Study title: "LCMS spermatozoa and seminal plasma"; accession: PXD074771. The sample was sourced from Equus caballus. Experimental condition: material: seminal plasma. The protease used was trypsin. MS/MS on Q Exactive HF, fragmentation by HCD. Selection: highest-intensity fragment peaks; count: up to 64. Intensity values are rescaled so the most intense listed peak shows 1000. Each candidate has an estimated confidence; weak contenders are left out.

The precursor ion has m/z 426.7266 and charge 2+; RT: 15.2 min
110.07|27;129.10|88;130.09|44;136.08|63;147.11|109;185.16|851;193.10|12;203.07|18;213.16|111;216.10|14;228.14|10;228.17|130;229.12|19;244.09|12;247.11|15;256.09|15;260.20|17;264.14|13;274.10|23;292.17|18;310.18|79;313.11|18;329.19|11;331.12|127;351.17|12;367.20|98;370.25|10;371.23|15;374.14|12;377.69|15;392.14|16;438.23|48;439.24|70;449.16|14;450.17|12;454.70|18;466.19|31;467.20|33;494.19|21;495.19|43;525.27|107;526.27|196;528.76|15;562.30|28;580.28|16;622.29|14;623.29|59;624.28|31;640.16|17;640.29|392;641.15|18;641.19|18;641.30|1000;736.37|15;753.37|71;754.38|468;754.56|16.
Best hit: VIDSAGYK
Probability: 99%
Other candidates: none in contention
PTMs: none
Formula: C38H61N9O13
Mass error: -0.3 ppm
Explained intensity: 48%
Bonds covered: 7 of 7
Taxon: Equus caballus
Measured neutral mass: 851.439 Da
Fragment ions: y1-H2O 129.10, y1-NH3 130.09, imm. Y 136.08, y1 147.11, a2 185.16, int DS 203.07, b2 213.16, int SAG 216.10, int ID 229.12, int DSA-H2O 256.09, int DSA 274.10, y2-H2O 292.17, y2 310.18, int DSAG 331.12, y3 367.20, y4 438.23, y5 525.27, y6-H2O 622.29, y6 640.29, y7 753.37